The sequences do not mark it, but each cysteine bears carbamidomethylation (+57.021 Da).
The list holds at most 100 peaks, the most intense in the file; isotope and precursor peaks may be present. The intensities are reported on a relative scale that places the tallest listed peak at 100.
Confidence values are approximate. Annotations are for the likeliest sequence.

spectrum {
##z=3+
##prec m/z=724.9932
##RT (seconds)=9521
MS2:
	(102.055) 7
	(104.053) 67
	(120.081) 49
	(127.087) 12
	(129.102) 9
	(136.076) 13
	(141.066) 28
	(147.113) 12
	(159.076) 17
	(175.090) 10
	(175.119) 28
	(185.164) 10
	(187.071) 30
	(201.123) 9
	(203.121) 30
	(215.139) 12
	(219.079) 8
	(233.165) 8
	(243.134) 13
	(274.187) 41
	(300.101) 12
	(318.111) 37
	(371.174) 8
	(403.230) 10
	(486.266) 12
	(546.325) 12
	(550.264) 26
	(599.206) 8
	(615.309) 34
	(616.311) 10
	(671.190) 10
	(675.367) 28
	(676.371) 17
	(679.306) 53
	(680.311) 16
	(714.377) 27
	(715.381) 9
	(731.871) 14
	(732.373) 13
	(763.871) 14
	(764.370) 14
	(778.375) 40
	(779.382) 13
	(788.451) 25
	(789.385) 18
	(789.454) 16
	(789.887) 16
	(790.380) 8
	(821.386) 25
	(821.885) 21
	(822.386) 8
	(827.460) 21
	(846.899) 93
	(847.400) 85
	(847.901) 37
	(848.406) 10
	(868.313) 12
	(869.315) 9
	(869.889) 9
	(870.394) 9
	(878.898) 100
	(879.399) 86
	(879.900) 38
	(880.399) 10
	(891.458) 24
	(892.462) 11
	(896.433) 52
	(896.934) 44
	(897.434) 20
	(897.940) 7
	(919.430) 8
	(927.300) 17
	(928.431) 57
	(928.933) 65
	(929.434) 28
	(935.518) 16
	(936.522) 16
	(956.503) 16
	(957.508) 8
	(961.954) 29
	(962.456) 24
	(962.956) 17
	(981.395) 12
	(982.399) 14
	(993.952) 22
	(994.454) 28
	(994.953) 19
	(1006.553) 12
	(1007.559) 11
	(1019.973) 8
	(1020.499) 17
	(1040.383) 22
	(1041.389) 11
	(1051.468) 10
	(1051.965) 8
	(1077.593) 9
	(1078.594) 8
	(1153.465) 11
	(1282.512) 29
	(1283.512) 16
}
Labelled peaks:
175.119,y1
274.187,y2
403.230,y3
550.264,y4
679.306,y5
778.375,y6
891.458,y7
1020.499,y8
763.871,y12++
821.386,y13++
878.898,y14++
928.431,y15++
993.952,y16++
1051.468,y17++
187.071,b2
318.111,b3
927.300,b8
1040.383,b9
1153.465,b10
1282.512,b11
486.266,y4-CH4SO
615.309,y5-CH4SO
714.377,y6-CH4SO
827.460,y7-CH4SO
956.503,y8-CH4SO
731.871,y12-CH4SO++
789.385,y13-CH4SO++
846.899,y14-CH4SO++
869.889,y14-H2O++
896.433,y15-CH4SO++
919.430,y15-H2O++
961.954,y16-CH4SO++
300.101,b3-H2O
159.076,a2
215.139,internal-LE-CO
243.134,internal-LE
102.055,immonium E
104.053,immonium M
616.311,y5-CH4SO isotope
680.311,y5 isotope
715.381,y6-CH4SO isotope
732.373,y12-CH4SO++ isotope
764.370,y12++ isotope
779.382,y6 isotope
789.887,y13-CH4SO++ isotope
821.885,y13++ isotope
822.386,y13++ 2nd isotope
847.400,y14-CH4SO++ isotope
847.901,y14-CH4SO++ 2nd isotope
848.406,y14-CH4SO++ 3rd isotope
870.394,y14-H2O++ isotope
879.399,y14++ isotope
879.900,y14++ 2nd isotope
880.399,y14++ 3rd isotope
892.462,y7 isotope
896.934,y15-CH4SO++ isotope
897.434,y15-CH4SO++ 2nd isotope
897.940,y15-CH4SO++ 3rd isotope
928.933,y15++ isotope
929.434,y15++ 2nd isotope
957.508,y8-CH4SO isotope
962.456,y16-CH4SO++ isotope
962.956,y16-CH4SO++ 2nd isotope
994.454,y16++ isotope
994.953,y16++ 2nd isotope
1041.389,b9 isotope
1051.965,y17++ isotope
1283.512,b11 isotope
Interpretation: ADMVDDEELLELVEM(ox)EVR with a sodium ion in place of a proton (+21.982 Da); the site is not settled
ID confidence: 90%

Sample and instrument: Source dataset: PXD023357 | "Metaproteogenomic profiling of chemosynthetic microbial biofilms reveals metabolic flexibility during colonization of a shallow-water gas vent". Recorded for this sample: organism: microbial mat metagenome (Epsilon- and Gammaproteobacteria); material: filamentous microbial biofilm; setting: shallow-water marine gas vent, about 3 m depth; extract: total protein, Laemmli buffer and urea, in-gel trypsin digest; method: label-free nanoLC-MS/MS, C18, Q Exactive HF, data-dependent acquisition. Cleavage enzyme: trypsin.